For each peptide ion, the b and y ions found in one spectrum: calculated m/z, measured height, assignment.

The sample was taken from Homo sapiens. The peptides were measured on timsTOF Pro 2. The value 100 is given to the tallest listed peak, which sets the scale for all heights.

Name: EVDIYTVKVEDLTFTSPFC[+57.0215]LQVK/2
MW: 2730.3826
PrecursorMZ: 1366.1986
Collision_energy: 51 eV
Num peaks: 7
891.48 23 y7
948.50 46 b8
1079.56 21 y9
1226.62 25 y10
1291.64 21 b11
1404.73 54 b12
1440.76 100 y12

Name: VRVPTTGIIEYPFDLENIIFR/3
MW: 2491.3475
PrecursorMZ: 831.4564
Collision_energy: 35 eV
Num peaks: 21
322.19 60 y2
412.75 66 b8^2
435.27 29 y3
469.30 78 b9^2
533.82 100 b10^2
615.35 32 b11^2
632.34 29 y10^2
662.40 33 y5
663.87 86 b12^2
711.41 15 b7
713.87 88 y11^2
791.44 36 y6
824.50 81 b8
904.53 62 y7
937.58 27 b9
1019.55 38 y8
1029.55 70 b18^2
1066.63 49 b10
1166.62 47 y9
1229.69 29 b11
1263.67 32 y10

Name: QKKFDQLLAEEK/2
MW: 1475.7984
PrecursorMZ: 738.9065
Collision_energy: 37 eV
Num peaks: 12
276.16 64 y2
385.26 68 b3
405.20 57 y3
476.24 64 y4
532.32 27 b4
702.40 68 y6
775.41 50 b6
830.46 25 y7
945.49 48 y8
1092.56 100 y9
1220.65 25 y10
1330.70 61 b11

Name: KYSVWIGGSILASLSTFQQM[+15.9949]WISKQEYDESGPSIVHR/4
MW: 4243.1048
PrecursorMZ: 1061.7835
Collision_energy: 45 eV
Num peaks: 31
292.17 17 b2
411.25 49 y3
426.74 38 y8^2
491.26 67 y9^2
548.77 73 y10^2
602.84 57 b11^2
630.30 36 y11^2
638.36 16 b12^2
664.35 63 b5
681.87 19 b13^2
694.83 32 y12^2
765.44 35 y7
777.43 76 b6
852.47 16 y8
981.51 57 y9
1089.52 83 y18^2
1091.59 17 b10
1096.54 17 y10
1153.55 38 y19^2
1200.61 16 b21^2
1204.67 21 b11
1259.60 16 y11
1291.11 100 y21^2
1341.63 17 y22^2
1385.15 79 y23^2
1388.64 35 y12
1428.74 17 b25^2
1485.21 73 y25^2
1516.70 16 y13
1520.73 67 y26^2
1577.27 46 y27^2

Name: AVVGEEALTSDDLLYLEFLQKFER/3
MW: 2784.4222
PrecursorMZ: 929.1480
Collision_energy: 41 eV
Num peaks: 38
270.18 31 b3
327.20 43 b4
451.23 36 y3
456.25 36 b5
484.27 14 y7^2
548.79 14 y8^2
579.32 25 y4
585.29 66 b6
605.33 15 y9^2
656.33 21 b7
686.87 34 y10^2
707.38 30 y5
743.41 48 y11^2
769.41 7 b8
799.95 16 y12^2
820.47 7 y6
857.46 14 y13^2
870.46 20 b9
914.98 16 y14^2
957.49 7 b10
958.49 100 y15^2
967.54 59 y7
1009.02 77 y16^2
1065.56 38 y17^2
1072.52 69 b11
1096.58 37 y8
1101.08 56 y18^2
1165.60 52 y19^2
1168.11 7 b21^2
1209.66 19 y9
1230.12 27 y20^2
1241.64 8 b22^2
1258.63 47 y21^2
1300.63 9 b13
1308.17 20 y22^2
1372.73 44 y10
1485.81 7 y11
1598.89 33 y12

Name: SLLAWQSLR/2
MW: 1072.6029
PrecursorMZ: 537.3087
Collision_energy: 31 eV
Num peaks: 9
201.12 9 b2
314.21 77 b3
375.24 21 y3
385.24 23 b4
503.29 100 y4
571.32 79 b5
689.37 64 y5
760.41 96 y6
873.49 61 y7

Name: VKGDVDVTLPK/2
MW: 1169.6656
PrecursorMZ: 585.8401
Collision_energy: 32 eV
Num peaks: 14
228.17 32 b2
244.17 100 y2
400.22 55 b4
458.30 26 y4
499.29 68 b5
557.37 25 y5
614.31 11 b6
672.39 49 y6
713.38 10 b7
771.46 41 y7
886.49 31 y8
927.51 35 b9
943.51 40 y9
1071.60 24 y10

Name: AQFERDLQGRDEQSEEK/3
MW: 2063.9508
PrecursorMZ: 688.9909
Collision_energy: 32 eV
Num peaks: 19
276.16 14 y2
430.72 100 b7^2
492.23 30 y4
601.31 53 b10^2
603.27 70 y10^2
620.29 71 y5
632.32 34 b5
658.82 58 b11^2
659.82 75 y11^2
723.34 74 b12^2
747.34 87 b6
749.33 61 y6
787.37 52 b13^2
830.89 30 b14^2
860.43 38 b7
895.41 88 b15^2
959.93 64 b16^2
1020.46 14 y8
1318.62 88 y11

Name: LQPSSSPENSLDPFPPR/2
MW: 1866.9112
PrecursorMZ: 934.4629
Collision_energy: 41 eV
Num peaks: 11
242.15 57 b2
369.22 66 y3
600.30 100 b6
613.35 31 y5
728.37 49 y6
826.39 16 b8
928.49 37 y8
1255.58 46 b12
1268.63 50 y11
1442.69 33 y13
1626.78 36 y15

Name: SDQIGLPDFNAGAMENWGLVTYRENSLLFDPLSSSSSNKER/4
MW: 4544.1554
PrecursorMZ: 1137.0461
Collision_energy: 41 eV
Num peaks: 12
331.12 53 b3
444.21 45 b4
501.23 57 b5
596.30 21 y11^2
614.31 100 b6
840.43 33 y15^2
1087.51 8 b10
1191.60 16 y11
1306.62 36 y12
1350.19 8 y24^2
1453.69 7 y13
1500.25 21 y26^2

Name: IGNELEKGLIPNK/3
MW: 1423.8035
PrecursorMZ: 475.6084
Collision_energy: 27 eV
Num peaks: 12
261.16 39 y2
358.21 92 y3
414.20 100 b4
471.29 18 y4
527.28 15 b5
570.83 17 y10^2
627.86 52 y11^2
641.40 17 y6
656.37 39 y12^2
769.49 77 y7
784.42 37 b7
841.44 17 b8

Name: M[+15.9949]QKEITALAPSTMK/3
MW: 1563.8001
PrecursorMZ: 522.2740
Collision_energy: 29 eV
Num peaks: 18
276.10 8 b2
278.15 39 y2
282.15 55 y5^2
374.19 33 b6^2
379.20 8 y3
404.20 17 b3
409.71 80 b7^2
466.23 36 y4
466.25 36 b8^2
533.24 67 b4
563.29 100 y5
634.32 58 y6
646.32 39 b5
747.37 9 b6
747.41 77 y7
818.41 17 b7
818.44 47 y8
931.49 17 b8